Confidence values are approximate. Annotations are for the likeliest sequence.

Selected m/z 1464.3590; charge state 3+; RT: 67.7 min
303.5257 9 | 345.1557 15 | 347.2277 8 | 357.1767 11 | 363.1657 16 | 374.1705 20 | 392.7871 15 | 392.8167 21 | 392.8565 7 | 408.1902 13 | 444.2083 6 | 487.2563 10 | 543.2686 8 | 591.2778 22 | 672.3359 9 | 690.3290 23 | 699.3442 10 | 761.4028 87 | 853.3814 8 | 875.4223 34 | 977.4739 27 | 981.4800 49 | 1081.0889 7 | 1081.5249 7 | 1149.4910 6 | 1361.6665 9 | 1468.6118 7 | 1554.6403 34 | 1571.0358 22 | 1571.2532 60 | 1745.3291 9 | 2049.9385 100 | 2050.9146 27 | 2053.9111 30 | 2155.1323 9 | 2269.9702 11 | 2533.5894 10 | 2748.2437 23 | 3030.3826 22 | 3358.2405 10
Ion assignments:
2049.9385: y19
761.4028: y7
875.4223: b8
1554.6403: y14
977.4739: y9
2748.2437: y24
591.2778: b5
3030.3826: y27
374.1705: PEF internal
363.1657: b3
345.1557: b3-H2O
408.1902: PFY internal
357.1767: QLD internal
487.2563: PEFI internal
699.3442: PFYYK internal
672.3359: b6-H2O
1361.6665: b12
347.2277: y3
444.2083: SQLD internal
Best match: FSQLDVNAPEFIPGQPFYYKPEGVISC[+57.0215]NTDSEPSTETVK
Probability correct: 90%
Calculated mass: 4390.0627 Da | Intensity explained: 57% | Backbone bonds with an ion: 10 of 38 | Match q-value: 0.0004 | Source protein: Tr-type G domain-containing protein (G4V5Z8) | Protein positions: 18-56 | Organism: Schistosoma mansoni | Residues the ladder does not order: F1-Q3, L4-D5, V6-A8, P9-I12, P13-Q15, P16-K20, P21-I25, S26-D30, S31-E32, P33-E36, T37-K39

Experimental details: Source organism: Schistosoma mansoni. Recorded for this sample: material: esophageal fragment; time: adult, 45 days after mouse infection. Peptides were generated by digestion with trypsin.